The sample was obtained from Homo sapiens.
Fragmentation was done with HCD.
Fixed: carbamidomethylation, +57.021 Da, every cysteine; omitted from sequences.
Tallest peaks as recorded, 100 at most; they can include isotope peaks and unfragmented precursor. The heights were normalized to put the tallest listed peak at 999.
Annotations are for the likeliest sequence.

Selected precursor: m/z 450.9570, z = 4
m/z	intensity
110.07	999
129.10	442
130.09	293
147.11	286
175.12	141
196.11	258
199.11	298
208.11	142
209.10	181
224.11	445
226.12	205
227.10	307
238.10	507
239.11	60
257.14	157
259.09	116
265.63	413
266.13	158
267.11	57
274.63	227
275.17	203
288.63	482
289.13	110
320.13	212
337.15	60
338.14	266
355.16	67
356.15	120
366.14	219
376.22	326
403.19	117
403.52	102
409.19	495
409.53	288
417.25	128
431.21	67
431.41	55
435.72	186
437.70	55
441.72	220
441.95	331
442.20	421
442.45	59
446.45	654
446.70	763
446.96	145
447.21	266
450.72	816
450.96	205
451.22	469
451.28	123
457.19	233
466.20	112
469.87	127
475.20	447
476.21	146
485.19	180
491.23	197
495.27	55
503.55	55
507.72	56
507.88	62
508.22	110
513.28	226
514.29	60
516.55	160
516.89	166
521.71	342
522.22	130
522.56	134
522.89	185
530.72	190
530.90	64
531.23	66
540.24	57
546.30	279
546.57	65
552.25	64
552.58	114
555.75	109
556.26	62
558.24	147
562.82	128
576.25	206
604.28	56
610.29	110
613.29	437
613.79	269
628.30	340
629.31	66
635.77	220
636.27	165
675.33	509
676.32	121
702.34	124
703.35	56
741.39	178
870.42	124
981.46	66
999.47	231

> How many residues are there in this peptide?
The peptide has 16 residues.

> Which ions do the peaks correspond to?
y1 = 147.11; y3 = 275.17; y4 = 376.22; y5 = 513.28; y5 2+ = 257.14; y6 = 628.30; y7 = 741.39; y8 = 870.42; y8 2+ = 435.72; y9 = 999.47; y11 2+ = 613.29; y11 3+ = 409.19; b2 = 209.10; b3 = 338.14; b4 = 475.20; b4 2+ = 238.10; b5 = 576.25; b5 2+ = 288.63; b6 2+ = 337.15; b8 2+ = 466.20; b9 2+ = 530.72; b15 3+ = 552.25; y1-H2O = 129.10; y1-NH3 = 130.09; y5-H2O = 495.27; y6-H2O = 610.29; y9-H2O = 981.46; y9-H2O 2+ = 491.23; y10-H2O 2+ = 555.75; y11-H2O 2+ = 604.28; b3-H2O = 320.13; b4-H2O = 457.19; b5-H2O = 558.24; b9-H2O 2+ = 521.71; b11-H2O 2+ = 635.77; a4 = 447.21; parent-H2O 4+ = 446.45; parent-NH3 4+ = 446.70; parent 4+ = 450.96; int(TP) = 199.11; int(PE) = 227.10; int(HT) = 239.11; int(EE) = 259.09; int(EH) = 267.11; int(PEE) = 356.15; int(PEEE) = 485.19; H immonium = 110.07; b5 2+ isotope = 289.13; y11 3+ isotope = 409.53; parent-NH3 4+ isotope = 446.96; b4 isotope = 476.21; b9-H2O 2+ isotope = 522.22; b15 3+ isotope = 552.58; y10-H2O 2+ isotope = 556.26; y11 2+ isotope = 613.79; y6 isotope = 629.31; b11-H2O 2+ isotope = 636.27

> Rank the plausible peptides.
HAEHTPEEEIDHTGAK
Certainty: high
Lower-ranked matches: -

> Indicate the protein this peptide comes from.
Heat shock 70 kDa protein 4L (HSPA4L, O95757), residues 541 to 556.

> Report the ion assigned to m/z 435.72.
The peak at m/z 435.72 is the ion y8 2+, which here means the last 8 residues (EIDHTGAK), charge 2+.

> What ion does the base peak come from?
m/z 110.07, ion H immonium, the immonium ion of histidine.

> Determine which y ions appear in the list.
y1, y3, y4, y5, y6, y7, y8, y9 and y11.